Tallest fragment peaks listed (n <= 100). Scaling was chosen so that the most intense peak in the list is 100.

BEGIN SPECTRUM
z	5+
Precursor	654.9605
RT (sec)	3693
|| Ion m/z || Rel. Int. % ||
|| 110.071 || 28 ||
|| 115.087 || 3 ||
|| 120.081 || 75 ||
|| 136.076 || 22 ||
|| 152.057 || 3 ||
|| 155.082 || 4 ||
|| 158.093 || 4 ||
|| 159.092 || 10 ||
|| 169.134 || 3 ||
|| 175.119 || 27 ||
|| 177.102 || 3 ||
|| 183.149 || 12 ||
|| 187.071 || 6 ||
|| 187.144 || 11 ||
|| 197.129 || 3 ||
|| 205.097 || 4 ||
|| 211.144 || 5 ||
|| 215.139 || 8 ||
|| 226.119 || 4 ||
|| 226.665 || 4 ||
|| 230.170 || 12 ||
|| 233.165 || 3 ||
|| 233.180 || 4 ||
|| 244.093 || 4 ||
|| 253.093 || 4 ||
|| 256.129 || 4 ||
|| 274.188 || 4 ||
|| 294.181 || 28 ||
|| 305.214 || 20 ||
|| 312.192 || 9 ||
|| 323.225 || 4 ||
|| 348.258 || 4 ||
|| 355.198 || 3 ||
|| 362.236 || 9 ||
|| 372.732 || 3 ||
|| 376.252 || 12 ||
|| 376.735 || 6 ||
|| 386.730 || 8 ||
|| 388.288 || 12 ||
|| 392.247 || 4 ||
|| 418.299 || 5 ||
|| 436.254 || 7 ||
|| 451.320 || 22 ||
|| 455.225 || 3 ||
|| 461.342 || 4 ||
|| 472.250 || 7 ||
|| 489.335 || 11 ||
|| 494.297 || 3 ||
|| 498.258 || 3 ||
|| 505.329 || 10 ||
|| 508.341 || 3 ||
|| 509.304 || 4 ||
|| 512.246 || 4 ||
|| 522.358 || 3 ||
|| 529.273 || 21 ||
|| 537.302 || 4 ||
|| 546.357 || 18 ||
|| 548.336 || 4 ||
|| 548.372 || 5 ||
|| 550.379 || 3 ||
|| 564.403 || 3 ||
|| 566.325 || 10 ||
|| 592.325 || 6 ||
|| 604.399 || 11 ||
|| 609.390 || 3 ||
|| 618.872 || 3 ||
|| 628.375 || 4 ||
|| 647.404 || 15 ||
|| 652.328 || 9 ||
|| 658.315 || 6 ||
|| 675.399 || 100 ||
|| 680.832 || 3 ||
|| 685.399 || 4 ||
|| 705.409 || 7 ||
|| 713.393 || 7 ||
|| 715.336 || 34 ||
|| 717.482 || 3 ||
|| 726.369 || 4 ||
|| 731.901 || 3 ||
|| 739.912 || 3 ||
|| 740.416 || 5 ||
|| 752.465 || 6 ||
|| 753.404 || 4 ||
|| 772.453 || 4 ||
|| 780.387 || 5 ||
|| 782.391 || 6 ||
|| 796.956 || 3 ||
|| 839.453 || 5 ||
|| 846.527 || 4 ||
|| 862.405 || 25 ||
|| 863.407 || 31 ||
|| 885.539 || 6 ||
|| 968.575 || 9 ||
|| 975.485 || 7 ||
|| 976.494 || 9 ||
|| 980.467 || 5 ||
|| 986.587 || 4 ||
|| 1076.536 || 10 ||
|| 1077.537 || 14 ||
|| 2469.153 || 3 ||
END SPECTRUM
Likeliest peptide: [TMTpro]-SLVIELDK[TMTpro]ELYGPDNHLVEWHR - high
Calculated mass: 3269.7694 Da
Matched intensity: 16%
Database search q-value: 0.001
Protein match: SWI/SNF-related matrix-associated actin-dependent regulator of chromatin subfamily D member 2 (SMARCD2, Q92925)
Residues: 255-276
Species: Homo sapiens
Observed mass: 3269.766 Da
Annotation: 110.07 Imm-H | 136.08 Imm-Y | 158.09 y1-NH3 | 159.09 Imm-W | 175.12 y1 | 305.21 cleaved tag | 392.25 b1 | 498.26 y3 | 505.33 b2 | 604.40 b3 | 717.48 b4 | 726.37 y5 | 839.45 y6 | 846.53 b5

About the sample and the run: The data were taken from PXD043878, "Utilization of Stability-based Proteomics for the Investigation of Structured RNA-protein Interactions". The sample originates from Homo sapiens. Experimental condition: strain: LNCaP; material: nuclear lysate. Digestion protease: trypsin. Run on Orbitrap Exploris 480, fragmented with HCD.